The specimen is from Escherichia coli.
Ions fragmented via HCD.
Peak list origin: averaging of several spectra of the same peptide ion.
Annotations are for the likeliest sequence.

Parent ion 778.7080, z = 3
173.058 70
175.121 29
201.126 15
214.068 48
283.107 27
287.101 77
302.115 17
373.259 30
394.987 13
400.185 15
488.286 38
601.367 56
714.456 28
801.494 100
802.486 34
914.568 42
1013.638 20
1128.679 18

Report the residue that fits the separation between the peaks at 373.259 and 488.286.
Gap of 115.027 observed, consistent with residue mass 115.027 for aspartate (D).

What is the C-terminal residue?
R, that is, arginine.

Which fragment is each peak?
175.121: y1, 373.259: y3, 488.286: y4, 601.367: y5, 714.456: y6, 801.494: y7, 914.568: y8, 1013.638: y9, 1128.679: y10, 173.058: b1, 287.101: b2, 400.185: b3, 201.126: int LS, 302.115: int DW, 802.486: y7 13C

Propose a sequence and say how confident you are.
  [Carbamyl]-ENLSDWDTDSDVLSLLDVVR | 0.99

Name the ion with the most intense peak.
Peak at m/z 801.494, assigned y7: the last 7 residues (SLLDVVR), charge 1+.